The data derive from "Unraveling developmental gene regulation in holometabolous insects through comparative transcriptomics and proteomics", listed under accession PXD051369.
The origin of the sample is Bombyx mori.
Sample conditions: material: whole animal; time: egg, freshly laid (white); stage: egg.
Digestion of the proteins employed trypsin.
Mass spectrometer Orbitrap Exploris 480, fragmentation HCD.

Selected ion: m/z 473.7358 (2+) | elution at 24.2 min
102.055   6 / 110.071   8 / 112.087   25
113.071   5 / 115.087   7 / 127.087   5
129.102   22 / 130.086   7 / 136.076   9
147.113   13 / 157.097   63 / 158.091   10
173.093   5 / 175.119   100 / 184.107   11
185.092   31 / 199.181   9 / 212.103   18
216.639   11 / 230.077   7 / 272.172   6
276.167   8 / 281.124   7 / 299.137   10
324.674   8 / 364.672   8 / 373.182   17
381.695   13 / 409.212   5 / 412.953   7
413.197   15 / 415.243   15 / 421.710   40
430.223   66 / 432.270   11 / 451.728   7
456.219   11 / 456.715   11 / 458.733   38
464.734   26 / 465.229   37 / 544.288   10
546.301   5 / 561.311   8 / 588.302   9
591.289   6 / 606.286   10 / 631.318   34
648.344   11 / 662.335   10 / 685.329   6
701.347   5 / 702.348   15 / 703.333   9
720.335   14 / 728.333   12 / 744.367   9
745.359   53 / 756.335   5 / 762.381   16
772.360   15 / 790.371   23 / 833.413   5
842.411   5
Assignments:
ion	m/z
imm. E	102.06
imm. R-NH3	112.09
a2	157.10
y1-NH3	158.09
y1	175.12
int PN-CO	184.11
b2	185.09
int PN	212.10
b3-H2O	281.12
b3	299.14
y5²⁺	324.67
y6-NH3²⁺	373.18
y6²⁺	381.70
y3-NH3	415.24
y7-NH3²⁺	421.71
y7²⁺	430.22
y3	432.27
p-H2O²⁺	464.73
p-NH3²⁺	465.23
y4-NH3	544.29
y4	561.31
y5-NH3	631.32
y5	648.34
int PNSETR	685.33
y6-H2O	744.37
y6-NH3	745.36
y6	762.38
b7	772.36
y7-NH3	842.41
Candidate peptides:
- SPNSETRR, probable, 90%
Elemental formula: C36H63N15O15
Error: -6.1 ppm
Intensity explained: 66%
Observed mass: 945.457 Da
Stretches of unproven order: T6-R7